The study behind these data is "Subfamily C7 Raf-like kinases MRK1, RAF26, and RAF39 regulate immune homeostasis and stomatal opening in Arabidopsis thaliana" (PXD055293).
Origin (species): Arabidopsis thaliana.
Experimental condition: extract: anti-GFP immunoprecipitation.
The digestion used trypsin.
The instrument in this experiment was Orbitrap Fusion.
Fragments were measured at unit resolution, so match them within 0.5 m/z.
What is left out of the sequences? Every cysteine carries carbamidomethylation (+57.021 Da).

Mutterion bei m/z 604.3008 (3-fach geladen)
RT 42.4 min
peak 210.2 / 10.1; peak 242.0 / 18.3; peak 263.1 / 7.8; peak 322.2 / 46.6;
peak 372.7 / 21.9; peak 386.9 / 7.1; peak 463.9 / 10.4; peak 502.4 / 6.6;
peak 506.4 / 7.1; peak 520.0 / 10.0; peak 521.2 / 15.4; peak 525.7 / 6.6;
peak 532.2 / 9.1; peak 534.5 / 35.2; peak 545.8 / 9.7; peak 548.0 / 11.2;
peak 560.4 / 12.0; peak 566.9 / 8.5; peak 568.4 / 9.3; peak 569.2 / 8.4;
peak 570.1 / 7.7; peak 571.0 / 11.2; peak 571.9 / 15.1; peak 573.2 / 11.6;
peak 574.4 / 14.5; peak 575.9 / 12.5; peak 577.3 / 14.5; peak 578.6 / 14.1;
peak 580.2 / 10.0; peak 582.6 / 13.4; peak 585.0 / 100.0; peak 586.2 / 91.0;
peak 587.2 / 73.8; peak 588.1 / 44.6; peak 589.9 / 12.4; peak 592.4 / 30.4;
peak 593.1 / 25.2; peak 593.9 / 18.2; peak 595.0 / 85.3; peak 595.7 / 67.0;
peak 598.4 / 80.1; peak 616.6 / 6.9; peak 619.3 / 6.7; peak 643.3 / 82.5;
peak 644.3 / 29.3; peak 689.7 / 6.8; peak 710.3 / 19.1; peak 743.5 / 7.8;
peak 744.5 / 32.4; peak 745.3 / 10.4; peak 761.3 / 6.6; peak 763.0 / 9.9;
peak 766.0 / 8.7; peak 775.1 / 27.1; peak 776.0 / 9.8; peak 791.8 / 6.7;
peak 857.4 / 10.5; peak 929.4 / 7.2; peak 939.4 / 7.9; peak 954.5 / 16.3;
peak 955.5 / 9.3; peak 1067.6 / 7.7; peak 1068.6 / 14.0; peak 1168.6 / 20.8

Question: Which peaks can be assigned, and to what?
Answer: {"263.1": "b2", "322.2": "y5++", "372.7": "y6++", "534.5": "b9++", "575.9": "b10-H2O++", "585.0": "b10++", "598.4": "p-H2O+++", "619.3": "b5", "643.3": "y5", "644.3": "y5 iso1", "744.5": "y6", "745.3": "y6 iso1", "775.1": "y13++", "857.4": "y7", "954.5": "b8", "955.5": "b8 iso1", "1067.6": "b9", "1168.6": "b10"}

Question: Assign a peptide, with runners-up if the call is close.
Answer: FDLDKDGYITPEELR (99%)

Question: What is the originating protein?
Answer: Calcium-dependent protein kinase 28 (CPK28, Q9FKW4), residues 456 to 470; the same sequence is also encoded elsewhere (other genes: 2).

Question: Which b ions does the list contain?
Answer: b2, b5, b8, b9 and b10.

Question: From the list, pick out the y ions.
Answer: y5, y6, y7 and y13.